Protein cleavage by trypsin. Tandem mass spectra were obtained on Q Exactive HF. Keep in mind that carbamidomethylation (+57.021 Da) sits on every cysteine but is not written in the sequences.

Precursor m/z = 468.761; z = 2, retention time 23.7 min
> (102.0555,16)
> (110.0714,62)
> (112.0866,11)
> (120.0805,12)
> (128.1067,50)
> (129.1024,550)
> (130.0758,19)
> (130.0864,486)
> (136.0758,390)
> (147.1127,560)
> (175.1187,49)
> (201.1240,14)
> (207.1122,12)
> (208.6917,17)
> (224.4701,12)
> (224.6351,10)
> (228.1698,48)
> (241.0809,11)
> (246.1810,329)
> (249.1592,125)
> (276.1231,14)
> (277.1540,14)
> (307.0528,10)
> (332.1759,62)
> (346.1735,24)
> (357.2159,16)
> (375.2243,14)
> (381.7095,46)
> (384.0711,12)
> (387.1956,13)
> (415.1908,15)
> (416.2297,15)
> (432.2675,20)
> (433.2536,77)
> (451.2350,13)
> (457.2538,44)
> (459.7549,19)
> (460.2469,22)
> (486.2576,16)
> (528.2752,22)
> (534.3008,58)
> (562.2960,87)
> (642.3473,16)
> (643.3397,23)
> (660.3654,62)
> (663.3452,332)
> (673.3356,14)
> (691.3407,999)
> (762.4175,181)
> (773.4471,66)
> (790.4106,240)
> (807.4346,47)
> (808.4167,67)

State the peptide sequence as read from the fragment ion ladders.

Precursor at m/z 468.761 and 2+, hence neutral mass 935.507 Da.

We read the y series from the C-terminus, starting from water plus a proton (19.018):
y1 147.1127: +128.0949 = K
y2 246.1810: +99.0683 = V
y3 375.2243: +129.0433 = E
y5 660.3654: +285.1411 = a mass that would fit E + R, or V + W
y6 773.4471: +113.0817 = L/I
Subtracting the last y ion from MH+: 163.07 = Y

With a proton (1.007) as the starting point, the b ladder from the N-terminus reads:
b2 277.1540: +276.1467 = a mass that would fit L/I + Y
b3 433.2536: +156.0996 = R
b4 562.2960: +129.0424 = E
b5 691.3407: +129.0447 = E
b6 790.4106: +99.0699 = V
Going from the last b ion to the whole peptide (MH+ minus water): 128.09 = K

Peptide match YLREEVK; calc. mass 935.508 Da. The mass differences alone cannot distinguish L from I.

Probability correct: 0.99
Peaks accounted for:
ion	m/z
b5	691.34
y1	147.11
y1-H2O	129.10
y1-NH3	130.09
Y immonium	136.08
a5	663.35
y2	246.18
b6	790.41
a6	762.42
a2	249.16
b4	562.30
b3	433.25
y6	773.45
y5	660.37
a4	534.30
y2-H2O	228.17
b5^2	346.17
y5-NH3	643.34
internal-LREE	528.28
parent-NH3^2	460.25
parent-H2O^2	459.75
y3-H2O	357.22
E immonium	102.06
y4-H2O	486.26
internal-REE	415.19
b3-NH3	416.23
y3	375.22
b2	277.15
b5-H2O	673.34
b6-NH3^2	387.20
R-NH3 immonium	112.09